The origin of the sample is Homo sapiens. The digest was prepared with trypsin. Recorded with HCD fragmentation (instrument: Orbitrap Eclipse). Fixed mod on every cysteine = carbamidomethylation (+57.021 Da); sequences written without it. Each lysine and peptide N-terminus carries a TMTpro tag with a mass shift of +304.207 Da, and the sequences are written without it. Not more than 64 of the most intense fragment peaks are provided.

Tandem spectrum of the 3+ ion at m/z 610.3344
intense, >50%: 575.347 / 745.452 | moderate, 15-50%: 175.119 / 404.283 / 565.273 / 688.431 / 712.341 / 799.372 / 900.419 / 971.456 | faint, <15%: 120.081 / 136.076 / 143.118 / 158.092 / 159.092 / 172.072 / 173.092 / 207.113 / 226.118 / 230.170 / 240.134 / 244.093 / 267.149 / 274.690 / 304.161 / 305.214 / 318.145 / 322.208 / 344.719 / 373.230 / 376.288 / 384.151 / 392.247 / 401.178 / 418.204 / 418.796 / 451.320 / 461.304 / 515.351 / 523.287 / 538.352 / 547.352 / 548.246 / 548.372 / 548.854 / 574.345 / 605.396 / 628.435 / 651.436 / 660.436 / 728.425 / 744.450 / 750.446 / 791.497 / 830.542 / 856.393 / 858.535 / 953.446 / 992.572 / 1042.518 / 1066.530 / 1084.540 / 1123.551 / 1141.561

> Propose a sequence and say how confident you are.
#1 VGNLGLATSFFNER	99%

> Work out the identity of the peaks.
120.081 -> imm. F, 158.092 -> y1-NH3, 172.072 -> int(GN), 173.092 -> int(AT), 175.119 -> y1, 244.093 -> int(NE), 304.161 -> y2, 305.214 -> whole tag, 376.288 -> a1, 401.178 -> y3-NH3, 404.283 -> b1, 418.204 -> y3, 461.304 -> b2, 547.352 -> a3, 548.246 -> y4-NH3, 565.273 -> y4, 575.347 -> b3, 660.436 -> a4, 688.431 -> b4, 712.341 -> y5, 728.425 -> b5-NH3, 745.452 -> b5, 799.372 -> y6, 830.542 -> a6, 858.535 -> b6, 900.419 -> y7, 953.446 -> y8-H2O, 971.456 -> y8, 1066.530 -> y9-H2O, 1084.540 -> y9, 1123.551 -> y10-H2O, 1141.561 -> y10

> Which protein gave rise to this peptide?
ATP-dependent RNA helicase DDX3X (DDX3X, O00571), residues 535 to 548.

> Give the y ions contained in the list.
y1, y2, y3, y4, y5, y6, y7, y8, y9 and y10.

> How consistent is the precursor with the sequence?
Calculated m/z: 610.3341; error: +0.5 ppm.

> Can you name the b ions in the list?
b1, b2, b3, b4, b5 and b6.